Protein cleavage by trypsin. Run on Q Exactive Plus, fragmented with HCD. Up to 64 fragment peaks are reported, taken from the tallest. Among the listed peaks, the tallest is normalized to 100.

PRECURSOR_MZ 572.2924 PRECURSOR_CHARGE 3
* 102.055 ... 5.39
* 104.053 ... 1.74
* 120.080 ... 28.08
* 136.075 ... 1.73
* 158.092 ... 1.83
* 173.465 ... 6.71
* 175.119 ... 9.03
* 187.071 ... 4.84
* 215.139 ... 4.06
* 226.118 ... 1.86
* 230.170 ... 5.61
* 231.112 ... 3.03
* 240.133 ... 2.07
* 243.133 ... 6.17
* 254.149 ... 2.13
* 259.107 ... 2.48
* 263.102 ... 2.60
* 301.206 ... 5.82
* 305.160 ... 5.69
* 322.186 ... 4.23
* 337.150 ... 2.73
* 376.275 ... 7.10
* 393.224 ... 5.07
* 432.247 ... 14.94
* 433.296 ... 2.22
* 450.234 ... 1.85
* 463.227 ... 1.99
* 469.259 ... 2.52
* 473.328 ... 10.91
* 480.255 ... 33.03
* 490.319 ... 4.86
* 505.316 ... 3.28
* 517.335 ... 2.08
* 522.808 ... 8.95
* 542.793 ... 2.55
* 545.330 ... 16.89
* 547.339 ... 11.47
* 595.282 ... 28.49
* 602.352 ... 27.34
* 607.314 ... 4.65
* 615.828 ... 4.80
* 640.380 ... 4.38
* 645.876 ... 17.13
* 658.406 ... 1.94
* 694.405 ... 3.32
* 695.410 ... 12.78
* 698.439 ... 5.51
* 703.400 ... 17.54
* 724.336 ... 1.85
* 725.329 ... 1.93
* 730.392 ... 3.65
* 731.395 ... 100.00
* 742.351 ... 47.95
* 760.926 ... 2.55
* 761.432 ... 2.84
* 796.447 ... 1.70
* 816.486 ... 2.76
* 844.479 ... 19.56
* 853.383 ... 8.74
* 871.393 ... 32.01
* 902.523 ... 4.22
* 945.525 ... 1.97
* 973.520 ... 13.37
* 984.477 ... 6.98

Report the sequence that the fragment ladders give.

Charge 3+ and m/z 572.2924 put the neutral mass of the precursor at 1713.855 Da.

y ladder (C-terminus first), start = water + proton (19.018):
y1 175.119: +156.101 = R
y2 322.186: +147.067 = F
y3 393.224: +71.038 = A
y4 480.255: +87.031 = S
y5 595.282: +115.027 = D
y6 742.351: +147.069 = F
y7 871.393: +129.042 = E
y8 984.477: +113.084 = L/I
From the last y ion up to MH+: 730.39 = residues left unassigned

b ions in order from the N-terminus, measured from a proton (1.007):
b1 301.206: +300.199 = A with the terminal +229.16
b2 432.247: +131.041 = M
b3 545.330: +113.083 = L/I
b4 602.352: +57.022 = G
b5 731.395: +129.043 = E
b6 844.479: +113.084 = L/I
b7 973.520: +129.041 = E

Match = (+229.16)-AMLGELEFDSAFR, mass (calc.) = 1713.860 Da. The steps do not tell L from I, so the letters chosen there are not shown by the ladders.

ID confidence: 99%
Annotation:
731.395 b5
742.351 y6
480.255 y4
871.393 y7
595.282 y5
120.080 imm F
602.352 b4
844.479 b6
703.400 a5
545.330 b3
432.247 b2
973.520 b7
175.119 y1
853.383 y7-H2O
984.477 y8
243.133 int EL
301.206 b1
305.160 y2-NH3
230.170 whole tag
102.055 imm E
393.224 y3
187.071 int GE
322.186 y2
215.139 int EL-CO
816.486 a6
263.102 int FD
517.335 a3
463.227 y4-NH3
945.525 a7
725.329 y6-NH3
724.336 y6-H2O
158.092 y1-NH3
104.053 imm M